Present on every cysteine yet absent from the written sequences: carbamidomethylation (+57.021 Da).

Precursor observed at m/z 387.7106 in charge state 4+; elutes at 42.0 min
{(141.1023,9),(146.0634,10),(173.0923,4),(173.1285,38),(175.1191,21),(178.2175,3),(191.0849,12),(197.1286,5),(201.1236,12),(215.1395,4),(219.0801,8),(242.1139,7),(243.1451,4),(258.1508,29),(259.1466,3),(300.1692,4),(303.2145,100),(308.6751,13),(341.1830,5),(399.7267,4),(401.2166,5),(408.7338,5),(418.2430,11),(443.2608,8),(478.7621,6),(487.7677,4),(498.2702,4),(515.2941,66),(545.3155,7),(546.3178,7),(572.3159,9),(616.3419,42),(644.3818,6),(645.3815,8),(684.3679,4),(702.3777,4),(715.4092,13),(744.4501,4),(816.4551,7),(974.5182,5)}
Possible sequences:
* MSLK[+114.0429]GTTVTPDKR | 99%
Elemental formula: C64H114N20O22S; Calculated monoisotopic mass: 1546.8137 Da; Error: -0.3 ppm; Backbone bonds with an ion: 9 of 12; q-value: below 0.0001; Source protein: Proteasomal ubiquitin receptor ADRM1 (ADRM1, Q16186); Residues: 31-43; Species: Homo sapiens
Peak labels:
mz,ion
175.1191,y1
303.2145,y2
418.2430,y3
515.2941,y4
258.1508,y4²⁺
616.3419,y5
308.6751,y5²⁺
715.4092,y6
816.4551,y7
408.7338,y7²⁺
487.7677,y9²⁺
219.0801,b2
401.2166,y3-NH3
498.2702,y4-NH3
399.7267,y7-H2O²⁺
478.7621,y9-H2O²⁺
191.0849,a2
173.1285,int. SL-CO
201.1236,int. SL
300.1692,int. K[+114.0429]G
341.1830,int. PDK
443.2608,int. SLK[+114.0429]

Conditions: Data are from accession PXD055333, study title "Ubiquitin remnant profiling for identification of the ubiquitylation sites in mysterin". The origin of the sample is Homo sapiens. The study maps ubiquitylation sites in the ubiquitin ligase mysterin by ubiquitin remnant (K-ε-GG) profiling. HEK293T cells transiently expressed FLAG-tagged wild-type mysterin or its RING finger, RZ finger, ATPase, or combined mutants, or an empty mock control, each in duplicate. Digestion enzyme: trypsin. Setup: Orbitrap Fusion Lumos, HCD.